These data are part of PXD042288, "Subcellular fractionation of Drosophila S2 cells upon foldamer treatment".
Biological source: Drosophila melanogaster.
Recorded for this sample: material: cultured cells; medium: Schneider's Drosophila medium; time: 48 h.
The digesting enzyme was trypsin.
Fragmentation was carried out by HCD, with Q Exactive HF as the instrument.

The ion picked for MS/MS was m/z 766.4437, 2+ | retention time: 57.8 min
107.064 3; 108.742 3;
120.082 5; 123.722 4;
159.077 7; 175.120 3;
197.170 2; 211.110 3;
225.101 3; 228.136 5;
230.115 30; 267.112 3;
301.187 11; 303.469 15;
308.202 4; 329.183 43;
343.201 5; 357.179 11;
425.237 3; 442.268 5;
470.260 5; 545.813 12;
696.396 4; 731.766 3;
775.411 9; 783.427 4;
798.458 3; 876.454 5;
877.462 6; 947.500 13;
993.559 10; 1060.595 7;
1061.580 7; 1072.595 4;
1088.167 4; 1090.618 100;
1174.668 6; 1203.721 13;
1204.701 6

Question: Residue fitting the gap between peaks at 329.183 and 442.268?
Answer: The residue mass of leucine or isoleucine (L/I) is 113.084, which matches the gap of 113.085.

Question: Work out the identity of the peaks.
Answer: {"y6": 696.396, "y7": 783.427, "y9": 993.559, "y10": 1090.618, "y10^2+": 545.813, "b2": 159.077, "b3": 230.115, "b4": 329.183, "b5": 442.268, "a4": 301.187, "immonium F": 120.082}

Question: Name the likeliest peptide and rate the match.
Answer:
* SAAVIPPISLSTTFK: 0.99
Looks chimeric with: LNELLATPIFNER/2 at m/z 765.42, with y1 175.120, b2 228.136, b3 357.179, b4 470.260, y6 775.411, y8 947.500